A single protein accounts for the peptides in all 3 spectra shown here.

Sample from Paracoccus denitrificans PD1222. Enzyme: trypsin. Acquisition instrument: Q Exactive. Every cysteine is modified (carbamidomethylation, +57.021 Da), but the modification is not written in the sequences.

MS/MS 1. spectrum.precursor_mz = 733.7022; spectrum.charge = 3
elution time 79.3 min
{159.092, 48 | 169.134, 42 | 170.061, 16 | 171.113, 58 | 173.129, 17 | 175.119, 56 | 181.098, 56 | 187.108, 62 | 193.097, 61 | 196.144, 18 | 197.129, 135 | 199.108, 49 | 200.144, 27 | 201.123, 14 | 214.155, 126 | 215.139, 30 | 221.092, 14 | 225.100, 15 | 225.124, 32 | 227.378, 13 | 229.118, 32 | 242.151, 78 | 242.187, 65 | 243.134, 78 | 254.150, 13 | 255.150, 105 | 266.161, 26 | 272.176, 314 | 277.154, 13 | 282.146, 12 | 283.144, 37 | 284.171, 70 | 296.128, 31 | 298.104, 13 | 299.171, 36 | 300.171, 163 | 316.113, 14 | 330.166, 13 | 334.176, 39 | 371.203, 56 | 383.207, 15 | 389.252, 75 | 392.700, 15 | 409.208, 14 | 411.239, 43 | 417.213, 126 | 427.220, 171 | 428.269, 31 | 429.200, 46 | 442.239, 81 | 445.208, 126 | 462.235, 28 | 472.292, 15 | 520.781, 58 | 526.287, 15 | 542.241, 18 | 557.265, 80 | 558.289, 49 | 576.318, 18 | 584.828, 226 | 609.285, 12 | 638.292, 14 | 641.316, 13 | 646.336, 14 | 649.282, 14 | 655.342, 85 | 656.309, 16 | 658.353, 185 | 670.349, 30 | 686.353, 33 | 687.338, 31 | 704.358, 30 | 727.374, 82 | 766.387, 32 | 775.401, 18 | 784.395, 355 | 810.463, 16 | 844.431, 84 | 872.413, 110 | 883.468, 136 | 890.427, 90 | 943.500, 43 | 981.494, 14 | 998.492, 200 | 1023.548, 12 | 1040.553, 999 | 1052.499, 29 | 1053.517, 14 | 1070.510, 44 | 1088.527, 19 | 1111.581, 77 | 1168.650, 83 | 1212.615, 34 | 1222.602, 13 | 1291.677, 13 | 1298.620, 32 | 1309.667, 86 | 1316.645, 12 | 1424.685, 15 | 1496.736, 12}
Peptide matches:
- QLGYLEADPTLDVGGIDASHK (very high)
Peak assignments:
784.40 y8
998.49 y10
427.22 internal-DPTL
883.47 y9
214.16 a2
445.21 b4-NH3
872.41 b8-H2O
890.43 b8
1309.67 y13
655.34 y13++
727.37 y7
442.24 y4
557.27 y5
242.15 b2
1111.58 y11
284.17 y2
371.20 y3
558.29 b5-NH3
429.20 internal-LEAD
1070.51 b10-H2O
334.18 internal-LGY
299.17 b3
1212.62 y12
686.35 b6-H2O
225.12 b2-NH3
1298.62 b12-H2O
766.39 y8-H2O
687.34 b6-NH3
704.36 b6
670.35 y6
462.24 b4
266.16 y2-H2O
1088.53 b10
775.40 b7
1424.69 y14
526.29 internal-PTLDV
392.70 y8++
646.34 y13-H2O++
316.11 internal-EAD
330.17 internal-TLD
298.10 internal-EAD-H2O
1291.68 y13-H2O
282.15 b3-NH3
1316.65 b12
Looks chimeric with: WLKPVWPGDTLR (2+, m/z 734.41): y1 175.12, b2 300.17, y3 389.25, b3 428.27, y6 658.35, b6 810.46, y7 844.43, y8 943.50, y9 1040.55, y10 1168.65

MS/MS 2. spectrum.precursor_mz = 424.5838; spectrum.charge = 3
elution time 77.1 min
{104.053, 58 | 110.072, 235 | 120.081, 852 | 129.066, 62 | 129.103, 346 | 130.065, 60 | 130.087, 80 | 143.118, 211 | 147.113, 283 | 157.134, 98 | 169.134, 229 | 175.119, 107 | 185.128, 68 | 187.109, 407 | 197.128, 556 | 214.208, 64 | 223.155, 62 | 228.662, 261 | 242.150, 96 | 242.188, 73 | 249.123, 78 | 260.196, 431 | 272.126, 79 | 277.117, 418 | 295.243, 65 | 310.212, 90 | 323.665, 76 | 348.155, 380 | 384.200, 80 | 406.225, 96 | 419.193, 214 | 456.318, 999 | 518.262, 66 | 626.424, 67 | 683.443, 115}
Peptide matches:
- FEAAVAGGIPVIK (very high)
Peak assignments:
456.32 y4
120.08 F immonium
197.13 internal-PV
260.20 y2
277.12 b2
348.16 b3
129.10 y1-H2O
147.11 y1
228.66 y4++
169.13 internal-PV-CO
419.19 b4
683.44 y7
242.15 internal-AAV
310.21 internal-IPV
130.09 y1-NH3
272.13 internal-EAA
249.12 a2
242.19 y2-H2O
626.42 y6
518.26 b5
129.07 internal-AG

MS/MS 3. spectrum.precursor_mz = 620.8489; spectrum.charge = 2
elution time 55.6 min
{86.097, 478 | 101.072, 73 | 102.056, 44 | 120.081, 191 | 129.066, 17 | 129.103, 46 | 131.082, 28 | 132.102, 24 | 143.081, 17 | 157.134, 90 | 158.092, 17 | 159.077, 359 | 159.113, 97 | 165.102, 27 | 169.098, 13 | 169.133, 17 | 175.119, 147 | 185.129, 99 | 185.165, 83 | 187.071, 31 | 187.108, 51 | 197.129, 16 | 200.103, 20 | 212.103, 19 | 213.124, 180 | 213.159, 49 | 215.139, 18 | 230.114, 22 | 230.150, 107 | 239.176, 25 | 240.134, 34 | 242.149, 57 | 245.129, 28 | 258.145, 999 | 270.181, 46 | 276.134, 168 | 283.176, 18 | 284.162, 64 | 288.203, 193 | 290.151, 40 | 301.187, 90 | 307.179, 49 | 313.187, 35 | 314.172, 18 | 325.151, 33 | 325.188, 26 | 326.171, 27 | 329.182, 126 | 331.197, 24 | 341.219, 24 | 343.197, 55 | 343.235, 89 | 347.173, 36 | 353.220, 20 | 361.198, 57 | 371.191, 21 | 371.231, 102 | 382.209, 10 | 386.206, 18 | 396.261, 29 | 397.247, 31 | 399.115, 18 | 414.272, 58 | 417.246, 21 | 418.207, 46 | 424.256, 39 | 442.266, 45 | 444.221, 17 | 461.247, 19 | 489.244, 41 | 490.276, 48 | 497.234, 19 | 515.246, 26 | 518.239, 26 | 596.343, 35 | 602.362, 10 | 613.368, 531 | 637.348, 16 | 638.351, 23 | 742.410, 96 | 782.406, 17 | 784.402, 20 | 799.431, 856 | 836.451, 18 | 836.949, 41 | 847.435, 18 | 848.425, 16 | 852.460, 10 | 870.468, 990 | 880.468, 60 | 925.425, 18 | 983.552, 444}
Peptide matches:
- TGVIAGEPVELR (very high)
Peak assignments:
258.15 b3
870.47 y8
799.43 y7
613.37 y5
86.10 L/I immonium
983.55 y9
159.08 b2
288.20 y2
175.12 y1
230.15 a3
371.23 b4
185.13 internal-IA
742.41 y6
157.13 internal-IA-CO
343.24 a4
185.17 internal-VI-CO
101.07 internal-AG-CO
414.27 a5
242.15 internal-IAG
213.16 internal-VI
270.18 internal-GVI
442.27 b5
102.06 E immonium
424.26 b5-H2O
596.34 y5-NH3
240.13 b3-H2O
187.07 internal-GE
131.08 a2
326.17 internal-EPV
341.22 internal-GVIA
417.25 y3
371.19 internal-IAGE
353.22 b4-H2O
782.41 y7-NH3
158.09 y1-NH3
169.13 internal-PV-CO
129.07 internal-AG
197.13 internal-PV
852.46 y8-H2O

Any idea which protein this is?
Homoserine dehydrogenase (Pden_3678, A1B8A1).

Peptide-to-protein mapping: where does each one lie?
FEAAVAGGIPVIK (138-150), QLGYLEADPTLDVGGIDASHK (195-215), TGVIAGEPVELR (423-434).

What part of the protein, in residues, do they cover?
11% of the protein: 46 of 438 residues.